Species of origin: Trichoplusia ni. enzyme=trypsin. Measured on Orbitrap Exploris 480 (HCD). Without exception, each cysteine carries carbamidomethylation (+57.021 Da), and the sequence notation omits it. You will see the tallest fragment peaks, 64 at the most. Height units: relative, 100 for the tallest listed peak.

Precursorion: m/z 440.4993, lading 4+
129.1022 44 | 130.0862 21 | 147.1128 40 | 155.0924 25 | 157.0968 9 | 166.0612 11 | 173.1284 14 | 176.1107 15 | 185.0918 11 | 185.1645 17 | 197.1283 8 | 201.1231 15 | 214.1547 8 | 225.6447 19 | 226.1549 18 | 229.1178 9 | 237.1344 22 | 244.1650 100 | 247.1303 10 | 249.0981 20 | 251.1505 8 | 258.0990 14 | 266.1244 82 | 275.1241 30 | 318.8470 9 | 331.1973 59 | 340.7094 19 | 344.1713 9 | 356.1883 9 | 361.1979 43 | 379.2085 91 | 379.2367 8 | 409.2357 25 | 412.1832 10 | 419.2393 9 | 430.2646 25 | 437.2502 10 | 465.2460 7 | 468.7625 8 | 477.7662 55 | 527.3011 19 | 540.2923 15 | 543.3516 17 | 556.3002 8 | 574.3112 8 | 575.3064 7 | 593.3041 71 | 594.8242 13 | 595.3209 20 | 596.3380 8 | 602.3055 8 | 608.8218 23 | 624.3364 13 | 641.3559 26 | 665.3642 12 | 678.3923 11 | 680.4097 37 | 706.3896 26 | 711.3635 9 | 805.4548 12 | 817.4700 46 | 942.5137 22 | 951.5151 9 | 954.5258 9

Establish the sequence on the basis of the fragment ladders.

At charge 4+, a precursor m/z of 440.4993 gives a neutral mass of 1757.968 Da.

Stepping through the y ions from the C-terminus, beginning from water plus a proton (19.018):
y1 147.1128: +128.0950 = K
y2 244.1650: +97.0522 = P
y3 331.1973: +87.0323 = S
y4 430.2646: +99.0673 = V
y5 543.3516: +113.0870 = L/I
y6 680.4097: +137.0581 = H
y7 817.4700: +137.0603 = H
y8 954.5258: +137.0558 = H
Beyond the last y ion, up to the whole peptide (MH+): 804.45 = a gap, not read here

For the b series, read from the N-terminus and start from a proton (1.007):
b2 266.1244: +265.1171 = possibly H + Q
b3 379.2085: +113.0841 = L/I
b5 593.3041: +214.0956 = possibly D + V
b6 706.3896: +113.0855 = L/I
b7 805.4548: +99.0652 = V
b8 942.5137: +137.0589 = H

The steps fix <265.1171>L<214.0956>LVHHHLVSPK, where a mass stands for residues that they leave open. L is written for L/I.

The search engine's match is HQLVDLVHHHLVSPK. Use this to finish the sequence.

HQ accounts for the 265.1171 gap (calc. 265.117).
VD accounts for the 214.0956 gap (calc. 214.095).
The peptide's calculated mass is 1757.969 Da.

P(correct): 99%
What each peak is: 129.1022 is y1-H2O, 130.0862 is y1-NH3, 147.1128 is y1, 157.0968 is y3-H2O 2+, 185.0918 is int(SP), 201.1231 is int(DL-CO), 226.1549 is y2-H2O, 229.1178 is int(DL), 237.1344 is int(VH), 244.1650 is y2, 247.1303 is int(HH-CO), 249.0981 is b2-NH3, 251.1505 is int(HL), 266.1244 is b2, 275.1241 is int(HH), 318.8470 is y8 3+, 331.1973 is y3, 340.7094 is y6 2+, 361.1979 is b3-H2O, 379.2085 is b3, 409.2357 is y7 2+, 412.1832 is int(HHH), 430.2646 is y4, 437.2502 is int(HLVS), 465.2460 is int(DLVH), 468.7625 is y8-H2O 2+, 477.7662 is y8 2+, 527.3011 is y9 2+, 540.2923 is b9 2+, 543.3516 is y5, 593.3041 is b5, 608.8218 is b10 2+, 641.3559 is y11 2+, 665.3642 is b11 2+, 678.3923 is a6, 680.4097 is y6, 706.3896 is b6, 805.4548 is b7, 817.4700 is y7, 942.5137 is b8, 954.5258 is y8